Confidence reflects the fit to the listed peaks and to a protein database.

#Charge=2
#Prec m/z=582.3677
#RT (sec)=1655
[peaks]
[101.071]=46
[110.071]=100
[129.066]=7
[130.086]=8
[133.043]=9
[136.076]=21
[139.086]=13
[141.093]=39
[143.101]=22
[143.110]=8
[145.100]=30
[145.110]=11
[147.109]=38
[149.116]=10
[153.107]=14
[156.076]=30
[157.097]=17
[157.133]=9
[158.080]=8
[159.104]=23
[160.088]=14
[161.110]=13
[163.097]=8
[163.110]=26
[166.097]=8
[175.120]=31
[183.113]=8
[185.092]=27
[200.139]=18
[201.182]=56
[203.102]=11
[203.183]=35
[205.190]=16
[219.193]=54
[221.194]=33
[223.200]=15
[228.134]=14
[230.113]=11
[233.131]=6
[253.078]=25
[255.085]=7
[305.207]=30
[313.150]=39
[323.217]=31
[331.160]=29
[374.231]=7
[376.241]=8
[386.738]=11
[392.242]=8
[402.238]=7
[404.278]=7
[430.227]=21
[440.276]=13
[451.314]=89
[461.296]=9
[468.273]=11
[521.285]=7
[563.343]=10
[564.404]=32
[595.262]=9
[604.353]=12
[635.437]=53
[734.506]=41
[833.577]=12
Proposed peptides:
  TTQVVAIK(+304.21) (0.99)
PTMs: an iTRAQ 8-plex tag on K8 | Formula: C45[13C]7H94N13[15N]O15 | Precursor error: -1.7 ppm | Explained intensity: 29% | Bonds covered: 6 of 7 | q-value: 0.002 | Order taken from the database: none
Explained peaks: 101.071: Imm-Q; 185.092: b2-H2O; 203.102: b2; 313.150: b3-H2O; 331.160: b3; 430.227: b4; 451.314: y1; 564.404: y2; 635.437: y3; 734.506: y4; 833.577: y5

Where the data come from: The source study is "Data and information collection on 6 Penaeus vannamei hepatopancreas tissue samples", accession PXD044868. The sample was taken from Penaeus vannamei. The sample: material: hepatopancreas; treatment: white spot syndrome virus infection; time: 12 h post infection. The digestion used trypsin. Measured on Q Exactive HF.